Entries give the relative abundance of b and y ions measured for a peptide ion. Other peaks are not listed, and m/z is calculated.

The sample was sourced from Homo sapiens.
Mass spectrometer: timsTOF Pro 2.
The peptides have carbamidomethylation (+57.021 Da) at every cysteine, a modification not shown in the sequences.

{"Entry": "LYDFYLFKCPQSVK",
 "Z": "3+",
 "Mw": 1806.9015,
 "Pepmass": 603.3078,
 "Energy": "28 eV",
 "peaks": [[539.250,37,"b4"],[553.805,67,"y9 2+"],[558.325,43,"y5"],[635.337,34,"y10 2+"],[702.313,50,"b5"],[708.871,66,"y11 2+"],[718.355,58,"y6"],[766.384,100,"y12 2+"],[831.405,40,"b13 2+"],[846.450,22,"y7"],[847.916,68,"y13 2+"],[993.519,31,"y8"],[1269.666,52,"y10"]]}

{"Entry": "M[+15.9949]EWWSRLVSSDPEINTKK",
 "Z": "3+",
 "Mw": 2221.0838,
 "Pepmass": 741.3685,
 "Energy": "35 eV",
 "peaks": [[277.085,39,"b2"],[376.255,33,"y3"],[415.243,100,"y7 2+"],[446.692,30,"b6 2+"],[463.165,25,"b3"],[472.756,58,"y8 2+"],[490.298,24,"y4"],[503.234,80,"b7 2+"],[516.272,30,"y9 2+"],[552.768,28,"b8 2+"],[559.788,39,"y10 2+"],[596.284,37,"b9 2+"],[603.382,23,"y5"],[649.244,22,"b4"],[697.314,37,"b11 2+"],[732.425,17,"y6"],[743.915,28,"y13 2+"],[745.840,31,"b12 2+"],[787.431,49,"y14 2+"],[829.478,54,"y7"],[880.471,37,"y15 2+"],[892.377,36,"b6"],[944.505,25,"y8"],[973.510,40,"y16 2+"],[1005.461,20,"b7"],[1031.537,24,"y9"],[1038.031,26,"y17 2+"],[1104.530,16,"b8"],[1118.569,59,"y10"],[1217.637,20,"y11"],[1278.594,15,"b10"],[1393.620,12,"b11"]]}

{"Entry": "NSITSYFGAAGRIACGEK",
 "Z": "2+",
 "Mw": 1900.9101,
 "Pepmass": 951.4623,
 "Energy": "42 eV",
 "peaks": [[493.208,77,"y4"],[564.245,89,"y5"],[890.451,94,"y8"],[961.488,56,"y9"],[1032.526,74,"y10"],[1069.495,45,"b11"],[1089.547,100,"y11"],[1399.679,74,"y13"],[1486.711,37,"y14"],[1587.758,26,"y15"]]}

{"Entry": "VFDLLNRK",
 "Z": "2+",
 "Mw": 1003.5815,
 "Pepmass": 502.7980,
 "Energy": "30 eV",
 "peaks": [[247.144,93,"b2"],[303.214,89,"y2"],[362.171,40,"b3"],[417.257,62,"y3"],[530.341,40,"y4"],[643.425,51,"y5"],[758.452,100,"y6"],[905.520,63,"y7"]]}

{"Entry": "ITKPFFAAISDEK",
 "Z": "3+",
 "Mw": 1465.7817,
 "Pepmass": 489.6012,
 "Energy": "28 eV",
 "peaks": [[276.155,86,"y2"],[478.214,75,"y4"],[562.785,100,"y10 2+"],[587.355,76,"b5"],[591.298,56,"y5"],[626.832,67,"y11 2+"],[662.336,99,"y6"],[677.356,87,"y12 2+"],[733.373,55,"y7"],[734.424,86,"b6"],[805.461,75,"b7"],[876.498,46,"b8"],[880.441,49,"y8"],[1027.510,57,"y9"],[1124.562,28,"y10"]]}

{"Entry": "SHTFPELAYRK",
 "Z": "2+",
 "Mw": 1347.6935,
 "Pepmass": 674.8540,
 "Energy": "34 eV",
 "peaks": [[225.098,38,"b2"],[326.146,48,"b3"],[466.277,33,"y3"],[473.214,52,"b4"],[537.314,23,"y4"],[650.398,48,"y5"],[699.310,38,"b6"],[779.441,45,"y6"],[876.494,100,"y7"],[1023.562,39,"y8"],[1124.610,59,"y9"]]}

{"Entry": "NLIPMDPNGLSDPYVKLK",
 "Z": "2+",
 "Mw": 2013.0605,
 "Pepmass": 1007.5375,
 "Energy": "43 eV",
 "peaks": [[228.134,100,"b2"],[341.218,40,"b3"],[388.292,51,"y3"],[781.391,52,"b7"],[1119.641,24,"y10"],[1330.737,44,"y12"],[1445.763,46,"y13"],[1673.857,42,"y15"]]}

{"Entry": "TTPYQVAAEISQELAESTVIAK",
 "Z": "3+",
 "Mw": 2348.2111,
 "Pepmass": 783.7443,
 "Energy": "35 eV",
 "peaks": [[591.277,38,"b5"],[594.827,100,"y11 2+"],[618.382,38,"y6"],[638.343,68,"y12 2+"],[690.346,7,"b6"],[694.885,81,"y13 2+"],[747.425,41,"y7"],[794.925,41,"y15 2+"],[818.462,70,"y8"],[830.444,7,"y16 2+"],[832.420,26,"b8"],[961.463,76,"b9"],[1025.539,67,"y19 2+"],[1060.589,28,"y10"],[1074.547,73,"b10"],[1275.679,27,"y12"],[1418.680,59,"b13"]]}

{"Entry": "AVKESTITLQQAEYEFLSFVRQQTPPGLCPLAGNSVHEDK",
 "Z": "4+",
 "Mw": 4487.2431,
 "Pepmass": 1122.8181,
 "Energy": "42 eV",
 "peaks": [[391.182,54,"y3"],[428.250,25,"b4"],[478.725,100,"y9 2+"],[583.794,56,"y11 2+"],[729.414,49,"b7"],[845.914,71,"y16 2+"],[846.428,62,"b15 2+"],[885.406,38,"y8"],[919.962,5,"b16 2+"],[943.546,23,"b9"],[956.443,53,"y9"],[1069.527,14,"y10"],[1102.547,17,"y20 2+"],[1143.089,84,"b20 2+"],[1166.580,35,"y11"],[1225.616,86,"y22 2+"],[1399.722,78,"b24 2+"],[1399.743,31,"b13"],[1463.729,49,"y26 2+"],[1525.285,25,"b27 2+"],[1562.806,5,"b14"]]}

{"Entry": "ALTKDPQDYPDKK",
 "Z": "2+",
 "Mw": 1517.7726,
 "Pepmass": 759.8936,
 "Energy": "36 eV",
 "peaks": [[487.287,75,"y4"],[529.298,26,"b5"],[650.351,63,"y5"],[765.378,97,"y6"],[869.436,100,"b8"],[990.489,85,"y8"],[1032.500,78,"b9"]]}

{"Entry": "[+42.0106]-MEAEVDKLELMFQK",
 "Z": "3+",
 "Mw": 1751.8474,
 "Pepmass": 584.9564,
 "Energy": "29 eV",
 "peaks": [[303.101,46,"b2"],[422.240,55,"y3"],[553.280,75,"y4"],[576.310,100,"y9 2+"],[602.249,65,"b5"],[625.844,94,"y10 2+"],[666.364,51,"y5"],[690.366,55,"y11 2+"],[725.884,58,"y12 2+"],[790.405,75,"y13 2+"],[795.407,56,"y6"],[908.491,34,"y7"],[1087.498,71,"b9"]]}